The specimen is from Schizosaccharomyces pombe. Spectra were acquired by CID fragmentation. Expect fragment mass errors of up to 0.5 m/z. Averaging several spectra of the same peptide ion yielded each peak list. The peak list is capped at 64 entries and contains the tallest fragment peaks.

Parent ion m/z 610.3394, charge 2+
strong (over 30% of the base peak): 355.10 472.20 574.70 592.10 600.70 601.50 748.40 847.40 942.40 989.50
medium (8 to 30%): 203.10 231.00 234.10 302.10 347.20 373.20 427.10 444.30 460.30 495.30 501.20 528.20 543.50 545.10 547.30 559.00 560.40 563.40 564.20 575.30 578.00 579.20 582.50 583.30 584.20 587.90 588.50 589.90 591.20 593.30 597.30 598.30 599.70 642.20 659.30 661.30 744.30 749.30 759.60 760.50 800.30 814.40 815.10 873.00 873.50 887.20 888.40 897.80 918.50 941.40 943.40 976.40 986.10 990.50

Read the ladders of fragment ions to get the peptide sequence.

Neutral mass 1218.664 Da (precursor m/z 610.3394, 2+).

y ladder, starting at 19.018 for water plus a proton, read from the C-terminus:
y2 234.10: +215.08 = a gap that may be K/Q + S, or N + T (this step gives no order)
y3 347.20: +113.10 = L/I
y4 460.30: +113.10 = L/I
y5 547.30: +87.00 = S
y6 661.30: +114.00 = N
y7 748.40: +87.10 = S
y8 847.40: +99.00 = V
y9 918.50: +71.10 = A
y10 989.50: +71.00 = A
From the final y ion to the whole peptide (MH+): 230.17 = a gap that may be D + D, or E + T, or M + V (this step gives no order)

b series from the N-terminal end, starting value H+ (1.007):
b2 231.00: +229.99 = a gap that may be D + D, or E + T, or M + V (this step gives no order)
b3 302.10: +71.10 = A
b4 373.20: +71.10 = A
b5 472.20: +99.00 = V
b? 873.50: +401.30 = unidentified residues
Gap from the last b ion to MH+ - H2O: 328.16 = unidentified residues

These steps get as far as {229.99}AAVSNSLL{215.08}, leaving the gaps open. L stands for leucine or isoleucine, which have the same mass.

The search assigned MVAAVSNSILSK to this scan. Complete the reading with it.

MV accounts for the 229.99 gap (calc. 230.109).
SK accounts for the 215.08 gap (calc. 215.127).
The peptide's calculated mass is 1218.664 Da.

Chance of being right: 99%
Fragment matches: y10 = 989.50 | y7 = 748.40 | y8 = 847.40 | b5 = 472.20 | b4-H2O = 355.10 | y9 = 918.50 | y6 = 661.30 | y3 = 347.20 | b4 = 373.20 | y4 = 460.30 | b9 = 873.50 | b3 = 302.10 | y7 M+1 = 749.30 | a2 = 203.10 | b2 = 231.00 | a5 = 444.30 | y10^2 = 495.30 | y2 = 234.10 | y10 M+1 = 990.50 | y5 = 547.30